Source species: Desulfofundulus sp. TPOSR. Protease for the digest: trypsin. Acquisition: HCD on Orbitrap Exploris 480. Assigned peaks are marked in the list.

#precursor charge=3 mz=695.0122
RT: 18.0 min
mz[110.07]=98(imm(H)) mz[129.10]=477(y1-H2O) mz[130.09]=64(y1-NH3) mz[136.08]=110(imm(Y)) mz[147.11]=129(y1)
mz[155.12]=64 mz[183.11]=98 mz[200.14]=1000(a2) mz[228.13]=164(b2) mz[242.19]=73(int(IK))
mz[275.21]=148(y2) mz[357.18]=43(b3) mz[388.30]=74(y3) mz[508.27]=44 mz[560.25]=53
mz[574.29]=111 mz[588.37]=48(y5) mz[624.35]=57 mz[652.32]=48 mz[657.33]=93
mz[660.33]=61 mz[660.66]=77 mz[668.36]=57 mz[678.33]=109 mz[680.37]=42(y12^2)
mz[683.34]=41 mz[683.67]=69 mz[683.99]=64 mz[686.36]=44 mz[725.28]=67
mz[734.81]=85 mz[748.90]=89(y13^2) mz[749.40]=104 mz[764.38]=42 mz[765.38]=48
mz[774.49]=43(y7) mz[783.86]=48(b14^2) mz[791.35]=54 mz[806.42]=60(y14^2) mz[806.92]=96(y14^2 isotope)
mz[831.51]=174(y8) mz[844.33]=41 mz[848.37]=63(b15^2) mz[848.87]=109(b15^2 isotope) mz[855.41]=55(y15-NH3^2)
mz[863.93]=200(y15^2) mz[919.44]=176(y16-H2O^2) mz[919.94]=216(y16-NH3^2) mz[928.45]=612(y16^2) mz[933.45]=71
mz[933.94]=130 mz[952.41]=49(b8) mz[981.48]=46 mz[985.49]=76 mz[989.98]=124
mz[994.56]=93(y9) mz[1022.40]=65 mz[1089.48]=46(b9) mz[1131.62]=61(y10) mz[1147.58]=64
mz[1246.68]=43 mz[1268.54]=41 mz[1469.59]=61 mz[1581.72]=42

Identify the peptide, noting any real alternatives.
NIEDDHLDHYGSVAEIKK (high, 99%)